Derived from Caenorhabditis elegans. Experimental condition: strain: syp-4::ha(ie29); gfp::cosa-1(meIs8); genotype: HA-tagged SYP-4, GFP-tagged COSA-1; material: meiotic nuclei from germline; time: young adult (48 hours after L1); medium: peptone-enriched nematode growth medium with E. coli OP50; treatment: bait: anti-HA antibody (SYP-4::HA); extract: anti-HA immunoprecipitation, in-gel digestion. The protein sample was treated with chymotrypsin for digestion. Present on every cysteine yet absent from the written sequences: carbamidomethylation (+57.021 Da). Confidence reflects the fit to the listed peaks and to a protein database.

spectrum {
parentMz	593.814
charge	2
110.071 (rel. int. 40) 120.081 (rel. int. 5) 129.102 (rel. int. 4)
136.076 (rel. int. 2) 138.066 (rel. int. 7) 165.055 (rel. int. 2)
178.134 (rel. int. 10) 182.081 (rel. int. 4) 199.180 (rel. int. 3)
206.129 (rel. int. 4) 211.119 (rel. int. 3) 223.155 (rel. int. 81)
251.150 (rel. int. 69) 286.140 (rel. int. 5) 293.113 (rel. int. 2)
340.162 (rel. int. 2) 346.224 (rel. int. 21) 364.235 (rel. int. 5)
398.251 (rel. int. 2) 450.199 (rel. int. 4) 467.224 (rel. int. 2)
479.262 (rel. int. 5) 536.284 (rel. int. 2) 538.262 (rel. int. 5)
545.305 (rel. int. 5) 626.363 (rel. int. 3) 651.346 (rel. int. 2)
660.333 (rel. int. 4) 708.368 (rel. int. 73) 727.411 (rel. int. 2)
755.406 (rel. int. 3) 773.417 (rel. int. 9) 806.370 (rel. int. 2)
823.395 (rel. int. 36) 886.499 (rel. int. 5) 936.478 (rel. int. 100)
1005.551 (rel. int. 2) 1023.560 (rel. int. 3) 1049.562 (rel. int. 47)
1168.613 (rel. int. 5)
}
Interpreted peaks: 936.478: y8; 223.155: a2; 708.368: y6; 251.150: b2; 1049.562: y9; 110.071: imm H; 823.395: y7; 346.224: b3-18; 538.262: y4; 364.235: b3; 286.140: internal IDG; 479.262: b4; 450.199: y3-17; 182.081: y1; 136.076: imm Y; 398.251: internal GIAR; 293.113: y2-18; 651.346: y5; 1005.551: b9; 467.224: y3; 806.370: y7-17; 536.284: b5
Peptide call: HLIDGIAREY
Probability correct: 99%
Chemical formula: C53H83N15O16
Matched intensity: 87%
Source protein: Nucleolar GTP-binding protein 1 (nog-1, O44411)
Termini: one end was not made by the enzyme